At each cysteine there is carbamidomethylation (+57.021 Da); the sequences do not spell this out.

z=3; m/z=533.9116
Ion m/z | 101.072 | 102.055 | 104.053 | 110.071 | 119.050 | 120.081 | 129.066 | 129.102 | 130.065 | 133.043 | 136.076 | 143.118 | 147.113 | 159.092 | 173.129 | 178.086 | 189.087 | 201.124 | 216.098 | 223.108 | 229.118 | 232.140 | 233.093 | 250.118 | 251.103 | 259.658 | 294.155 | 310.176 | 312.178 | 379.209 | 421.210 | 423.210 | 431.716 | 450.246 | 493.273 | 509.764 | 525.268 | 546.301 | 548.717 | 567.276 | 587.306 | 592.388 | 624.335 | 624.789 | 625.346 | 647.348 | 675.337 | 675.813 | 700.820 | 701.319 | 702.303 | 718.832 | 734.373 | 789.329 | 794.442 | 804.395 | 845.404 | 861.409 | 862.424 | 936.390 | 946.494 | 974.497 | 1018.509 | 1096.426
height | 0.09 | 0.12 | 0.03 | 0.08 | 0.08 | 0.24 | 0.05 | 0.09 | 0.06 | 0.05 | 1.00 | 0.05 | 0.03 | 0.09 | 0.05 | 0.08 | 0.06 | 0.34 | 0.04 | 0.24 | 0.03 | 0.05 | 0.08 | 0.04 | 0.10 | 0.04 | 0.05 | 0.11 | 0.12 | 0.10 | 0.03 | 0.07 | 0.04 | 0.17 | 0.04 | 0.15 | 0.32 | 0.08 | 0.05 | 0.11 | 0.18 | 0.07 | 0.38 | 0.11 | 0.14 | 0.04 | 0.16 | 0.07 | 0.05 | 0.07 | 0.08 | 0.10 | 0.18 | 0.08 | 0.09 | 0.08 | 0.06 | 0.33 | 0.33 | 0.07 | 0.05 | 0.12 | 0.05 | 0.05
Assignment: YSTDDGVQFHAFGR
Conf.: very high
Molecular formula: C71H98N20O23; Calculated monoisotopic mass: 1598.7114 Da; Precursor error: +1.0 ppm; Source protein: 116 kDa U5 small nuclear ribonucleoprotein component (EFTUD2, Q15029); Species: Homo sapiens; Measured neutral mass: 1598.713 Da
Annotation:
- 101.072: imm Q
- 110.071: imm H
- 120.081: imm F
- 136.076: imm Y
- 189.087: internal ST
- 223.108: a2
- 232.140: y2
- 233.093: b2-H2O
- 251.103: b2
- 294.155: y5(2+)
- 379.209: y3
- 423.210: y7-NH3(2+)
- 431.716: y7(2+)
- 450.246: y4
- 509.764: y9(2+)
- 567.276: y10(2+)
- 587.306: y5
- 624.789: y11(2+)
- 718.832: y13(2+)
- 734.373: y6
- 845.404: y7-NH3
- 862.424: y7
- 1018.509: y9
Likely interfering peptide: LREFEEGLVSQYK, charge 3, m/z 533.28; its peaks: y1 147.113, y2 310.176, y4 525.268, b4 546.301, y5 624.335, y7 794.442, b7 861.409, b8 974.497

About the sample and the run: Species: Homo sapiens. Sample details: extract: whole proteome; method: triplex SILAC (light/medium/heavy), basic reversed-phase fractionation, Q Exactive; silac mix: light DMSO, medium lenalidomide 1 uM, heavy lenalidomide 10 uM; fraction: 03. Frag. method: HCD.